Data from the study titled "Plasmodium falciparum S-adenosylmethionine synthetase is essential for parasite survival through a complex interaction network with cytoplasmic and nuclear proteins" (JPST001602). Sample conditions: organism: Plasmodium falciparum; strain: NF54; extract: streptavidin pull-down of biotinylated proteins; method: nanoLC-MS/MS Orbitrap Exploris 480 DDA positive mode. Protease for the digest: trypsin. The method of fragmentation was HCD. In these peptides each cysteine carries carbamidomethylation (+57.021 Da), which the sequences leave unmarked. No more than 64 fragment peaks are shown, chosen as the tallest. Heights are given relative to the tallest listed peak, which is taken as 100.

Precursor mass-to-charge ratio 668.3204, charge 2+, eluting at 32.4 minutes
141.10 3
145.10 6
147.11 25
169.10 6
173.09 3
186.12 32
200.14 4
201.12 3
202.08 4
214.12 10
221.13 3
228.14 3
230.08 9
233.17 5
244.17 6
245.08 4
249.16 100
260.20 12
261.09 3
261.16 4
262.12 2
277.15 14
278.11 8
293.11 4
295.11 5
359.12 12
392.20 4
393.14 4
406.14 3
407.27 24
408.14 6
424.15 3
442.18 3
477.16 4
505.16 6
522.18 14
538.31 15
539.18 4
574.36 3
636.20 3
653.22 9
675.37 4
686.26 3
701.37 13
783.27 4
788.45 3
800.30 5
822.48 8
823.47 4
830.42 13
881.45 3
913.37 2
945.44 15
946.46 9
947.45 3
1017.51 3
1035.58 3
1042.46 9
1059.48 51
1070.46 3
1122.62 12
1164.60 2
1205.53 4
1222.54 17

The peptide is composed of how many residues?
10 residues in total.

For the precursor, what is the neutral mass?
That works out to 1334.626 Da: (m/z − 1.00728) × 2.

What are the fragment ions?
147.11 (y1 +K); 260.20 (y2 +L); 407.27 (y3 +F); 538.31 (y4 +M); 701.37 (y5 +Y); 830.42 (y6 +E); 945.44 (y7 +D); 1059.48 (y8 +N); 1222.54 (y9 +Y); 277.15 (b2 +LY); 1042.46 (y8-NH3); 1205.53 (y9-NH3); 249.16 (a2); 202.08 (int. ND-CO); 230.08 (int. ND); 233.17 (int. FL-CO); 245.08 (int. DE); 261.16 (int. FL); 278.11 (int. YN); 293.11 (int. EY); 295.11 (int. YM); 359.12 (int. NDE); 392.20 (int. MFL); 393.14 (int. YND); 406.14 (int. EYM-H2O); 408.14 (int. DEY); 424.15 (int. EYM); 442.18 (int. YMF); 522.18 (int. YNDE); 539.18 (int. DEYM)

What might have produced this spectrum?
1. LYNDEYMFLK [99%]
Probable co-eluting peptide: NVSNVTFNLSLK (2+, m/z 668.37): 214.12 (b2); 574.36 (y5); 822.48 (y7); 1035.58 (y9); 1122.62 (y10)